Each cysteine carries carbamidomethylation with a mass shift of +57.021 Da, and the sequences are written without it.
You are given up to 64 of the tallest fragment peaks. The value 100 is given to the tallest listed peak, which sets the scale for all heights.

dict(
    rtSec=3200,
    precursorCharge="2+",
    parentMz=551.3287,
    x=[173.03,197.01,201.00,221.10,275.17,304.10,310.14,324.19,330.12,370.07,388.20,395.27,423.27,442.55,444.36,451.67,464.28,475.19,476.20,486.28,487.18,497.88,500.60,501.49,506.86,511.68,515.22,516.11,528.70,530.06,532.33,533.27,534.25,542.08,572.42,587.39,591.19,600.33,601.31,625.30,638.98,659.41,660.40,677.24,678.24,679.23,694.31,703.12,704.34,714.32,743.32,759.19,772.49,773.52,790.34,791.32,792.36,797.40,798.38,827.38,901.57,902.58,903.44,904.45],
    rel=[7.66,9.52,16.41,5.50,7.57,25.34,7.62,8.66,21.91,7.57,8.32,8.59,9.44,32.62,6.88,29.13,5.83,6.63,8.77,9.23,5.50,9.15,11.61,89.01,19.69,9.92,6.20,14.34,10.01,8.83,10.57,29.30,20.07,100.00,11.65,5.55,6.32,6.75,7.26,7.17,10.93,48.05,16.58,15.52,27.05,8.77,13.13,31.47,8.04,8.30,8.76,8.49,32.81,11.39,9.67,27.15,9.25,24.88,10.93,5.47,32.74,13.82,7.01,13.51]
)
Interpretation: AEEISALIKK 99%
Theoretical neutral mass: 1100.6441 Da
Precursor mass error: -1.2 ppm
Protein: ATP synthase subunit alpha (atpA, A0A7W0BYE1)
Residues: 5-14
Precursor neutral mass: 1100.643 Da
Order taken from the database: A1-E2
Labelled peaks:
ion	m/z
y2	275.17
y3	388.20
y4	501.49
y5	572.42
y6	659.41
y7	772.49
y8	901.57
b2	201.00
b3	330.12
b6	601.31
b7	714.32
b8	827.38
a2	173.03
precursor-H2O^2	542.08
y6 M+1	660.40
y7 M+1	773.52
y8 M+1	902.58

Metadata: Biological source: Thermaerobacillus caldiproteolyticus. Sample conditions: strain: 1A02591; material: culture supernatant (secretome); medium: casein medium (0.3% casein, 0.2% yeast extract, artificial seawater, pH 7.5); time: 12 h growth at 55°C; extract: TCA/acetone precipitated proteins, trypsin digest; genome: JAEILW000000000. Proteins were digested with trypsin. MS instrument: LTQ Orbitrap Elite | fragmentation: CID. The fragment scans are low resolution (about ±0.5 m/z).